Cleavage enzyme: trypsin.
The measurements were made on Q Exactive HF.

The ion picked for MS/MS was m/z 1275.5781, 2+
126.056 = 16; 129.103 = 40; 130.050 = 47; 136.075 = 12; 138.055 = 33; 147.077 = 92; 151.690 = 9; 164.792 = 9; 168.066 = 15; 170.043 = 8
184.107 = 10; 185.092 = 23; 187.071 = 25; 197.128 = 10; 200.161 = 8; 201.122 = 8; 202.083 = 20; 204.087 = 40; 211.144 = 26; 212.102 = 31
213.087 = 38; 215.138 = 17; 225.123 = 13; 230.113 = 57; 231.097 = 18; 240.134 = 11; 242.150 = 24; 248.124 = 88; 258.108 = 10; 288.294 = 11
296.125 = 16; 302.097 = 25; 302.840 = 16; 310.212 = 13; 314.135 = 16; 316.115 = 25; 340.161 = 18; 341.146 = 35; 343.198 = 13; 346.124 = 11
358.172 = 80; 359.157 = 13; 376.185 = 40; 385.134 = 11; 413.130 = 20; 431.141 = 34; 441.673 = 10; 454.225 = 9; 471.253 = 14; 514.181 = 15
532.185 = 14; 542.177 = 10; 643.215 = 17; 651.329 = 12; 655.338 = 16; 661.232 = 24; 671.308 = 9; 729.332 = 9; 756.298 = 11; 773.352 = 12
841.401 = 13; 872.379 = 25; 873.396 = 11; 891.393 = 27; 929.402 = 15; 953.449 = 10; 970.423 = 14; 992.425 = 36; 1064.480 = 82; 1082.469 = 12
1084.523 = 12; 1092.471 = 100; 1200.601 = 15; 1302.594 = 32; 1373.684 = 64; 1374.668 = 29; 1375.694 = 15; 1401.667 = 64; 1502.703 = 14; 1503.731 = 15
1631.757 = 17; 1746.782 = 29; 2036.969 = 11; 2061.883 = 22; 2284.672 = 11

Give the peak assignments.
1092.47 → b10
147.08 → y1
248.12 → y2
358.17 → y3-18
1401.67 → b13
230.11 → y2-18
130.05 → y1-17
376.19 → y3
431.14 → internal-EDGE
1302.59 → b12
1746.78 → b16
872.38 → b8
302.10 → internal-EDG
2061.88 → b19
202.08 → b2
231.10 → y2-17
1631.76 → b15
314.14 → internal-PDT
929.40 → b9
1502.70 → b14
471.25 → y4-18
310.21 → internal-PLV
359.16 → y3-17
343.20 → internal-IQT
136.08 → imm. Y
346.12 → internal-TED
729.33 → y6-18
671.31 → internal-PDTSNR

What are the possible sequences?
SNPDTSNRGYPLVTEDGEEIQTQ - secure, 99%

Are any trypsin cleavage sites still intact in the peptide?
missed=1; after R8.

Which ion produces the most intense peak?
At m/z 1092.471 the ion is b10, which denotes the first 10 residues (SNPDTSNRGY), charge 1+.

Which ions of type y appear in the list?
y1, y2 and y3.

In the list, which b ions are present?
b2, b8, b9, b10, b12, b13, b14, b15, b16 and b19.